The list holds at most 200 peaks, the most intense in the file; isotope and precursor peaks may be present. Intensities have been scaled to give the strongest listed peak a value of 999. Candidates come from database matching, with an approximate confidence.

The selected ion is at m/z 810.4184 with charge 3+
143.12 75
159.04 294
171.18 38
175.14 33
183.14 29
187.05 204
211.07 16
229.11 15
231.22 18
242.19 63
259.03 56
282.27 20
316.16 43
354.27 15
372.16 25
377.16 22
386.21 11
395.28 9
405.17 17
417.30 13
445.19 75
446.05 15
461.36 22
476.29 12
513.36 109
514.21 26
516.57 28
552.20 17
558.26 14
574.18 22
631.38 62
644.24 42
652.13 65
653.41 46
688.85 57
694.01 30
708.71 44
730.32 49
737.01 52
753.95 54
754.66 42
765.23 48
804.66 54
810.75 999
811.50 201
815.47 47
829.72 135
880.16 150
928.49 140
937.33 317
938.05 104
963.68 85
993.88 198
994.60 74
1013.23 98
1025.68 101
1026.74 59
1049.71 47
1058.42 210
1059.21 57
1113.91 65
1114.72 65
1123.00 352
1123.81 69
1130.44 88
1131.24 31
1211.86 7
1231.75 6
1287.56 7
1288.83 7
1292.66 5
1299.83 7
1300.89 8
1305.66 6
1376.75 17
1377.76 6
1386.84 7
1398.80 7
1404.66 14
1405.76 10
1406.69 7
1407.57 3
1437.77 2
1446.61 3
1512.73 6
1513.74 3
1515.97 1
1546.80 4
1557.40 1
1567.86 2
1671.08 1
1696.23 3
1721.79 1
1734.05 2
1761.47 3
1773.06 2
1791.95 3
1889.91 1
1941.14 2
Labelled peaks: 175.14 [y1] | 461.36 [y4] | 231.22 [y4^2+] | 574.18 [y5] | 631.38 [y6] | 316.16 [y6^2+] | 815.47 [y8] | 1025.68 [y10] | 513.36 [y10^2+] | 880.16 [y17^2+] | 963.68 [y18^2+] | 1013.23 [y19^2+] | 1130.44 [y21^2+] | 171.18 [b2] | 242.19 [b3] | 405.17 [b4] | 1305.66 [b12] | 1404.66 [b13] | 644.24 [b12-18^2+] | 694.01 [b13-18^2+] | 143.12 [a2] | 377.16 [a4] | 476.29 [a5] | 928.49 [y9 or b18^2+] | 804.66 [parent-18^3+] | 1405.76 [b13 M+1]
Peptide: GIAYVEFVDVSSVPLAIGLTGQR plus a calcium ion in place of two protons (+37.947 Da), site not determined
How sure: strong
Source protein: RNA-binding protein 39 (Rbm39, Q8VH51); Location: 195-217; Organism: Mus musculus; Measured neutral mass: 2428.233 Da

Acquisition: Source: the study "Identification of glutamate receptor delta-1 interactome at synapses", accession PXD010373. The sample originates from Mus musculus. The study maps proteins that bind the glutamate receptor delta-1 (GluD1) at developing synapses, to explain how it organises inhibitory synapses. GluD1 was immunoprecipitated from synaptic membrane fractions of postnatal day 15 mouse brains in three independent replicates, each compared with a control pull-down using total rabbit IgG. Experimental condition: strain: Swiss; material: brain synaptic membrane fraction; time: postnatal day 15; extract: immunoprecipitation, on-bead tryptic digest. Protease used: trypsin. The mass spectrometer used was Orbitrap Fusion Lumos, with HCD as the fragmentation method. MS2 resolution: low (0.5 m/z tolerance).